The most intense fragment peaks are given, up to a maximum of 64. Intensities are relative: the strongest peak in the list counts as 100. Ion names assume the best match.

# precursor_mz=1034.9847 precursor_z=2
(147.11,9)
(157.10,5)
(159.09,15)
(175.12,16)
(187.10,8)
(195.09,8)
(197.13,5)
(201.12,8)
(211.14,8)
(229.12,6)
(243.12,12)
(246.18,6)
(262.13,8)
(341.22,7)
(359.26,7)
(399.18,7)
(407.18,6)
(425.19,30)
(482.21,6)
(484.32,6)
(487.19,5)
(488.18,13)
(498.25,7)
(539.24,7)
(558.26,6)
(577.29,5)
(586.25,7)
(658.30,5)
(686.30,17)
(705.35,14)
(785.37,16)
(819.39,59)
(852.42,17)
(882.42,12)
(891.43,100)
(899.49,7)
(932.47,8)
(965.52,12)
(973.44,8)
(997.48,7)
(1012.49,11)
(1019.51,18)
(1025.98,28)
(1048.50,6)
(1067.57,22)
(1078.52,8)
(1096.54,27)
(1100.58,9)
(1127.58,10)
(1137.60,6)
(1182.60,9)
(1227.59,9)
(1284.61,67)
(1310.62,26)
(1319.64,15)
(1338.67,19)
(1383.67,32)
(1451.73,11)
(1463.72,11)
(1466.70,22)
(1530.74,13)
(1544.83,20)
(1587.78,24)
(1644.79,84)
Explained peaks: 159.09 -> imm W, 175.12 -> y1, 195.09 -> int. HG, 201.12 -> int. EV-CO, 229.12 -> int. EV, 399.18 -> int. HGGF, 407.18 -> b3-H2O, 425.19 -> b3, 482.21 -> b4, 539.24 -> b5, 577.29 -> y5, 686.30 -> b6, 705.35 -> y7, 785.37 -> b7, 852.42 -> y8, 882.42 -> y17-H2O 2+, 891.43 -> y17 2+, 973.44 -> b9, 1025.98 -> p-H2O 2+, 1096.54 -> y10, 1227.59 -> y11, 1284.61 -> y12, 1383.67 -> y13, 1530.74 -> y14, 1587.78 -> y15, 1644.79 -> y16
Suggested sequence: TWHGGFVGMMIFGASEVSR (0.99)
Modifications: none
Chemical formula: C93H137N25O25S2
Monoisotopic mass: 2067.9659 Da
Mass error: -5.3 ppm
Share of listed intensity explained: 57%
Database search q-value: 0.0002
Measured neutral mass: 2067.955 Da

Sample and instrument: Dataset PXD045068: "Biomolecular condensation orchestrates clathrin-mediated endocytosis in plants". The sample under study is from Arabidopsis thaliana. The sample: strain: PSB-D; material: cell suspension culture. Proteins were digested with trypsin. Recorded on Q Exactive.